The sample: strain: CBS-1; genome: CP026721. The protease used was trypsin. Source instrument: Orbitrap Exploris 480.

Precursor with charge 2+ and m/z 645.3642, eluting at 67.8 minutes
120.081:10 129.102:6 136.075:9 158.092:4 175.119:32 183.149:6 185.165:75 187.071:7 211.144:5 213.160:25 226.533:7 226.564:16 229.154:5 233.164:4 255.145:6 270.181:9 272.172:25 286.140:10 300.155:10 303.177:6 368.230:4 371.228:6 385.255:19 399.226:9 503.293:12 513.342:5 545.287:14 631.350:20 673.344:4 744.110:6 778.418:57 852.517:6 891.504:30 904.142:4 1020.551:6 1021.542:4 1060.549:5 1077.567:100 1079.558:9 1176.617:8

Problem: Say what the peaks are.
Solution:
mz,ion
1077.57,y(9)
185.17,a(2)
778.42,y(6)
175.12,y(1)
891.50,y(7)
213.16,b(2)
631.35,y(5)
503.29,y(4)
300.16,internal-GEI
286.14,internal-VGE
120.08,Imm-F
270.18,b(3)
399.23,b(4)
187.07,internal-GE
1020.55,y(8)
371.23,a(4)
303.18,y(2)
1060.55,y(9)-NH3
158.09,y(1)-NH3

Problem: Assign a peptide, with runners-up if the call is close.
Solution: LVGEIFQTVQR
ID confidence: firm, 99%

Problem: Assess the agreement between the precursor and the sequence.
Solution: The mass error is -0.1 ppm, as the calculated m/z is 645.3642.

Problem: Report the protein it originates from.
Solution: Chemotaxis protein (CBS1_00605, A0ABX5QQD9), residues 197 to 207.

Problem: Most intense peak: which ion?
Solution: m/z 1077.567 corresponds to y(9), i.e. the last 9 residues (GEIFQTVQR), charge 1+.